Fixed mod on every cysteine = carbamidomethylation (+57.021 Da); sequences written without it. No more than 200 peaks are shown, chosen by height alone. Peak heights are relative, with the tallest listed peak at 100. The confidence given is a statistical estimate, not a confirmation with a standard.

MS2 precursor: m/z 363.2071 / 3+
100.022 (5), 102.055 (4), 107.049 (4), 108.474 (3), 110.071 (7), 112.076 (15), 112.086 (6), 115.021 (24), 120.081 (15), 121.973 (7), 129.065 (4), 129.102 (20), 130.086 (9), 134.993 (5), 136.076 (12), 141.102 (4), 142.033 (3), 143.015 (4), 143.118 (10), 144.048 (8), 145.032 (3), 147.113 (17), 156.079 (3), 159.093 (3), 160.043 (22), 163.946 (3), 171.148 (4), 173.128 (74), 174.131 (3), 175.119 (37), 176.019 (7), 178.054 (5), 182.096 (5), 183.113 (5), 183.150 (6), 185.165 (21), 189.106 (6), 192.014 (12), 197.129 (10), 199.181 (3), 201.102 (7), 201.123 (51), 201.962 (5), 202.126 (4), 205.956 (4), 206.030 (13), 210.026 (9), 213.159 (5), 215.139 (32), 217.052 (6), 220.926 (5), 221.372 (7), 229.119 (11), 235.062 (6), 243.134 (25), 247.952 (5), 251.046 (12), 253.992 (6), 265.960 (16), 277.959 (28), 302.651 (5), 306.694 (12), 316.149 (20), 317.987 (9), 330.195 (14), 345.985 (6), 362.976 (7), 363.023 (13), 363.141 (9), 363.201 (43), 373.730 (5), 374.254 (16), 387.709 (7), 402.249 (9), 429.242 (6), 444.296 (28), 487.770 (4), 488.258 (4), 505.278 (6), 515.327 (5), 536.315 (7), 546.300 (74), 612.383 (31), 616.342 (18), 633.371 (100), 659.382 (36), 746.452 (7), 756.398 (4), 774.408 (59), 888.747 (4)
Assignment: LSLDIGDAKR (very strong)
Molecular formula: C46H82N14O16 | Calculated monoisotopic mass: 1086.6033 Da | Neutral mass: 1086.599 Da | Residues the ladder does not order: G6-D7, A8-K9
Annotation: 173.128 is a2, 546.300 is y5, 774.408 is y7, 201.123 is b2, 175.119 is y1, 659.382 is y6, 316.149 is internal-SLD, 374.254 is y3, 330.195 is y6²⁺, 387.709 is y7²⁺, 112.086 is imm R-NH3, 183.113 is b2-H2O, 487.770 is y9²⁺, 202.126 is b2 isotope, 756.398 is y7-H2O, 174.131 is a2 isotope

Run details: For digestion, trypsin was used. Fragment m/z values are singly charged equivalents where a charge could be assigned, and as recorded otherwise.